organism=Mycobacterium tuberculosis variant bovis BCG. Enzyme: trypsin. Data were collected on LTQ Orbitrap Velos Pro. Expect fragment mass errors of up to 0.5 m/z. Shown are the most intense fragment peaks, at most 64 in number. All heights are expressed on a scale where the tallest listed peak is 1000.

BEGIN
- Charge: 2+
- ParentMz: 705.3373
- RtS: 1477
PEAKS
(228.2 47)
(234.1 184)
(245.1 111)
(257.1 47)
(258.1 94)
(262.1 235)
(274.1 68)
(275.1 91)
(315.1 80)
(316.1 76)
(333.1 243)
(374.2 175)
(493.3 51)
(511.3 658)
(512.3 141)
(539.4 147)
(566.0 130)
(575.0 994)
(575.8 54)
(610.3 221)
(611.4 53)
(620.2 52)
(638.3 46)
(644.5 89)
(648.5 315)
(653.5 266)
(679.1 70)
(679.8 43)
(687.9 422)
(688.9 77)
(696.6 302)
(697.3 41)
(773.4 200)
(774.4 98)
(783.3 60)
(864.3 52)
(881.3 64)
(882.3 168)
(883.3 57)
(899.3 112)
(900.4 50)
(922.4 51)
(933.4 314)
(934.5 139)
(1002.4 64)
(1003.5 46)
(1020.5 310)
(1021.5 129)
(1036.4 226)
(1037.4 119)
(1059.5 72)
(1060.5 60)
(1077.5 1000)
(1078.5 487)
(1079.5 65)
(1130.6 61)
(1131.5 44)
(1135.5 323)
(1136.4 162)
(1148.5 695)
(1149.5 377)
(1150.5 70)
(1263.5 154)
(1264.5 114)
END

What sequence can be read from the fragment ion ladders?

A precursor at m/z 705.3373 with charge 2+ means a neutral mass of 1408.660 Da.

The y series is read from the C-terminus and starts from water plus a proton (19.018):
y2 275.1: +256.1 = tentatively K/Q + K/Q
y3 374.2: +99.1 = V
y4 511.3: +137.1 = H
y5 610.3: +99.0 = V
y6 773.4: +163.1 = Y
y7 933.4: +160.0 = C(+57.02)
y8 1020.5: +87.1 = S
y9 1077.5: +57.0 = G
y10 1148.5: +71.0 = A
What is left from the last y ion to MH+: 261.2 = a gap (could be C(+57.02) + T, or F + N, or M(+15.99) + N, in either order)

The b series goes from the N-terminus, and its starting value is a proton (1.007):
b2 262.1: +261.1 = a gap (could be C(+57.02) + T, or F + N, or M(+15.99) + N, in either order)
b3 333.1: +71.0 = A
b(n) 899.3: +566.2 = a gap, not read here
b(n) 1036.4: +137.1 = H
b(n) 1135.5: +99.1 = V
b(n) 1263.5: +128.0 = K/Q
Gap between the last b ion and the whole peptide (MH+, less water): 128.2 = K/Q

Partial sequence: (261.1 Da)AGSC(+57.02)YVHV(K/Q)(K/Q).

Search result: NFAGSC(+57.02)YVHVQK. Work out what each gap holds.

261.1 = NF (calculated 261.111)
Its calculated mass is 1408.656 Da, and the precursor gives 1408.660.

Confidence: almost certain
Peak identities: a2 (234.1) | b2-NH3 (245.1) | y2-H2O (257.1) | y2-NH3 (258.1) | b2 (262.1) | y2 (275.1) | b3-H2O (315.1) | b3 (333.1) | y3 (374.2) | y4-H2O (493.3) | y4 (511.3) | y4 13C (512.3) | y9²⁺ (539.4) | y10-H2O²⁺ (566.0) | y10²⁺ (575.0) | y5 (610.3) | y5 13C (611.4) | b6-NH3 (620.2) | y11²⁺ (648.5) | p-H2O²⁺ (696.6) | y6 (773.4) | y6 13C (774.4) | b7-NH3 (783.3) | b8-H2O (881.3) | b8-NH3 (882.3) | b8-NH3 13C (883.3) | b8 (899.3) | b8 13C (900.4) | y7 (933.4) | y7 13C (934.5) | y8-H2O (1002.4) | y8 (1020.5) | y8 13C (1021.5) | b9 (1036.4) | b9 13C (1037.4) | y9-H2O (1059.5) | y9 (1077.5) | y9 13C (1078.5) | y10-H2O (1130.6) | b10 (1135.5) | b10 13C (1136.4) | y10 (1148.5) | y10 13C (1149.5) | b11 (1263.5) | b11 13C (1264.5)